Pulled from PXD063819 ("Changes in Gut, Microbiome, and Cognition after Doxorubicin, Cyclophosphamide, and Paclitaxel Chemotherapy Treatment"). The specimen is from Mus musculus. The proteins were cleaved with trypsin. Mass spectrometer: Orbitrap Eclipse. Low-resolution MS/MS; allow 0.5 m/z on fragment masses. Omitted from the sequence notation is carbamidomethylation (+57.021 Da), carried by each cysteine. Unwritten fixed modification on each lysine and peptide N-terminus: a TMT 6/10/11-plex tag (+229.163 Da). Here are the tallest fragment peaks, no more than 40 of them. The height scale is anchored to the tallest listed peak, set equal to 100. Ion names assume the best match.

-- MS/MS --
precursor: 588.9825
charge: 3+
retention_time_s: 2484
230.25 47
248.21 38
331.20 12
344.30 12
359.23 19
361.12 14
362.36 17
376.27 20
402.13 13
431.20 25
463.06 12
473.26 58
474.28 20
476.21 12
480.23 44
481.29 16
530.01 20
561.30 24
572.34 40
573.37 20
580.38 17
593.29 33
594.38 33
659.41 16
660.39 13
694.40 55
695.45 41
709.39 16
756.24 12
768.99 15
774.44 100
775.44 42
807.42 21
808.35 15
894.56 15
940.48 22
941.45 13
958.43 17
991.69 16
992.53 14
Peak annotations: 774.44: b5 | 473.26: b2 | 694.40: y6 | 480.23: y4 | 775.44: b5 13C | 572.34: b3 | 593.29: y5 | 940.48: b7-H2O | 807.42: y7 | 474.28: b2 13C | 359.23: b1 | 958.43: b7 | 659.41: b4 | 991.69: y9 | 481.29: y4 13C | 894.56: y8 | 361.12: y3-H2O | 941.45: b7-H2O 13C | 331.20: a1
Rank 1: ENVSDPSLTITFGR
How sure: 0.99
Modified residues: only the fixed ones
Chemical formula: C74[13C]4H126N19[15N]O26
Calculated mass: 1763.9257 Da
Precursor error: +0.0 ppm
Share of listed intensity explained: 57%
Organism: Mus musculus
Observed mass: 1763.926 Da